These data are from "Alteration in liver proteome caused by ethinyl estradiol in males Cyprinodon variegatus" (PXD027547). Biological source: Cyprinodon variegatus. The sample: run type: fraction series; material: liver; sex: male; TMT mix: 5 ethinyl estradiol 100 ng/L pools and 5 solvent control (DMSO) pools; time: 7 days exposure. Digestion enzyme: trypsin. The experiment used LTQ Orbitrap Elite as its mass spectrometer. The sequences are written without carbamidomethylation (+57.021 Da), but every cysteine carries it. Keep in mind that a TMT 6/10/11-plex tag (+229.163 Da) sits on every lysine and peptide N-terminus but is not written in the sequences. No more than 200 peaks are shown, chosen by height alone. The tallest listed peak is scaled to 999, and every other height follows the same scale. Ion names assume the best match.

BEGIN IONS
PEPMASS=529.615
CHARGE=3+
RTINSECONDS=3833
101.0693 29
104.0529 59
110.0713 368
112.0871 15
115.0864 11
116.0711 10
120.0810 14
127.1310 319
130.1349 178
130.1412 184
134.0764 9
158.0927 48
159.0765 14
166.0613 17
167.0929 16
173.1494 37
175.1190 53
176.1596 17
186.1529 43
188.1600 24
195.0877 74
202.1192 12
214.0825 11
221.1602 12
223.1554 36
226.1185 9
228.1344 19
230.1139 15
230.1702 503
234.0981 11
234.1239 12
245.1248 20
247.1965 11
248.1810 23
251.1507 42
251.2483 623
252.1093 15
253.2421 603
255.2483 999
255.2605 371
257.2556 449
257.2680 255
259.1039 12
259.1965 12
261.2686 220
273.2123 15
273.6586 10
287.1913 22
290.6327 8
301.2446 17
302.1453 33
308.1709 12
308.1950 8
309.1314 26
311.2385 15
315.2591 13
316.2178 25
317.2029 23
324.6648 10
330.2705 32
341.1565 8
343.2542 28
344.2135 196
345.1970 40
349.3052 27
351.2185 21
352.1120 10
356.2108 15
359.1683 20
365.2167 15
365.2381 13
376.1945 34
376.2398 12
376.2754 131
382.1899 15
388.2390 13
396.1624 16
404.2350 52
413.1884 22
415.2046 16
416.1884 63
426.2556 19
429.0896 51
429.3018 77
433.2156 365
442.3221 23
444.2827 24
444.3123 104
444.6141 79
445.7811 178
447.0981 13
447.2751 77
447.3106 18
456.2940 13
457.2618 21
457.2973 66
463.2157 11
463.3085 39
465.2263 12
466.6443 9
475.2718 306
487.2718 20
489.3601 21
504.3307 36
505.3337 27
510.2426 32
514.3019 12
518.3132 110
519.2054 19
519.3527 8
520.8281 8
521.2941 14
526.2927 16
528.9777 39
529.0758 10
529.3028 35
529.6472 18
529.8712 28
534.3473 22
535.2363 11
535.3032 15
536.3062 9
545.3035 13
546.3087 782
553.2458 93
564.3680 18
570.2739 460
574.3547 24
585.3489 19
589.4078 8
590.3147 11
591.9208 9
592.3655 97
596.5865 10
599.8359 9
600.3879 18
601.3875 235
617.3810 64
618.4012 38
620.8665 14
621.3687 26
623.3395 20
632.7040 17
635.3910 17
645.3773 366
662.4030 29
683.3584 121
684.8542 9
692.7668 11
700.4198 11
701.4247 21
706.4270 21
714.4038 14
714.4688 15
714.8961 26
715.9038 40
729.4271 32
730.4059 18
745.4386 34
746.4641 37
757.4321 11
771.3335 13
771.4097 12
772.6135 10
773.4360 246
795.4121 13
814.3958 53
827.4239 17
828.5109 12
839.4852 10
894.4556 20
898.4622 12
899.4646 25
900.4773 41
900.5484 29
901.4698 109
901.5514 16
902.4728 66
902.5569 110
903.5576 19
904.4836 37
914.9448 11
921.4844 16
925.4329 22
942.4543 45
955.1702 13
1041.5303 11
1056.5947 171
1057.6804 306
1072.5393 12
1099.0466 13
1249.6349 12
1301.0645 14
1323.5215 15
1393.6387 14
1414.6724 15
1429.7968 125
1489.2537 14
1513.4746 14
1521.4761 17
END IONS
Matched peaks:
m/z 175.1190: y(1) +R
m/z 376.1945: y(4) +GGS
m/z 433.2156: y(5) +G
m/z 570.2739: y(6) +H
m/z 683.3584: y(7) +L
m/z 814.3958: y(8) +M
m/z 942.4543: y(9) +Q
m/z 1041.5303: y(10) +V
m/z 317.2029: b(1) +S
m/z 404.2350: b(2) +S
m/z 475.2718: b(3) +A
m/z 546.3087: b(4) +A
m/z 645.3773: b(5) +V
m/z 773.4360: b(6) +Q
m/z 904.4836: b(7) +M
m/z 158.0927: y(1)-NH3
m/z 245.1248: y(2)-NH3
m/z 302.1453: y(3)-NH3
m/z 359.1683: y(4)-NH3
m/z 415.2046: y(5)-H2O
m/z 416.1884: y(5)-NH3
m/z 553.2458: y(6)-NH3
m/z 925.4329: y(9)-NH3
m/z 463.2157: y(9)-NH3^2
m/z 457.2618: b(3)-H2O
m/z 376.2398: a(2)
m/z 447.2751: a(3)
m/z 518.3132: a(4)
m/z 617.3810: a(5)
m/z 745.4386: a(6)
m/z 230.1139: int. SAA
m/z 252.1093: int. HGG
m/z 259.1039: int. GGGS
m/z 308.1709: int. LHG
m/z 309.1314: int. HGGG
m/z 382.1899: int. MLH
m/z 104.0529: Imm-M
m/z 110.0713: Imm-H
m/z 112.0871: Imm-R-NH3
m/z 230.1702: tag ion
m/z 127.1310: reporter ion
m/z 130.1349: reporter ion
m/z 130.1412: reporter ion
Leading candidate: SSAAVQMLHGGGSR
Est. probability: 99%
Modifications: only the fixed ones
Formula: C62[13C]4H112N21[15N]O21S
Theoretical neutral mass: 1585.8198 Da
Matched intensity: 40%
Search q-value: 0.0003
Neutral mass: 1585.823 Da
Residues the ladder does not order: G11-S13